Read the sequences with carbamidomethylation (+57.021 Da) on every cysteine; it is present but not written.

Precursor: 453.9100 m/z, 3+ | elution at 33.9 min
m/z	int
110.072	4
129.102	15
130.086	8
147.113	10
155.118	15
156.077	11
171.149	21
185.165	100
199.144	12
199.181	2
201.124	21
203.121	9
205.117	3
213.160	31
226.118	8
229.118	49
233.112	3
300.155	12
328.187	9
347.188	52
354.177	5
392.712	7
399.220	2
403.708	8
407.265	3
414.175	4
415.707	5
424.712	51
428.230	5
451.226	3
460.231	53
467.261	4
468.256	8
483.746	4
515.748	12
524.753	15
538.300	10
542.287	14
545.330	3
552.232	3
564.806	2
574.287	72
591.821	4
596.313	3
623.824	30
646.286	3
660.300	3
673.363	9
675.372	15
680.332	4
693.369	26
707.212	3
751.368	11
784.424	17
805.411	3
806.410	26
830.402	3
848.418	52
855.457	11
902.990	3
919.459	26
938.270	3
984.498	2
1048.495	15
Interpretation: IVVEAPAKEM(ox)EK 0.99
Mods: oxidation on M10
Elemental formula: C59H102N14O20S
Calculated monoisotopic mass: 1358.7116 Da
Share of listed intensity explained: 73%
Bond coverage: 9 of 11
Species: Homo sapiens
Observed mass: 1358.708 Da
Ion assignments:
ion	m/z
a2	185.165
y10(2+)	574.287
y8(2+)	460.231
y7	848.418
y7(2+)	424.712
VE internal	229.118
b2	213.160
y11(2+)	623.824
y8	919.459
VV-28 internal	171.149
VE-28 internal	201.124
y7-64	784.424
y1-18	129.102
y9(2+)	524.753
y9	1048.495
y10-64(2+)	542.287
VV internal	199.144
y9-18(2+)	515.748
VEA internal	300.155
y8-64	855.457
y6	751.368
y1	147.113
VVE internal	328.187
y1-17	130.086
y7-64(2+)	392.712
y8-64(2+)	428.230
y7-18(2+)	415.707
y11-64(2+)	591.821
y5	680.332
y4	552.232
y8-18(2+)	451.226
y7-18	830.402
y9-64	984.498

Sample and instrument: The sample material stems from Homo sapiens. Proteolysis: trypsin. Tandem mass spectra were obtained by HCD.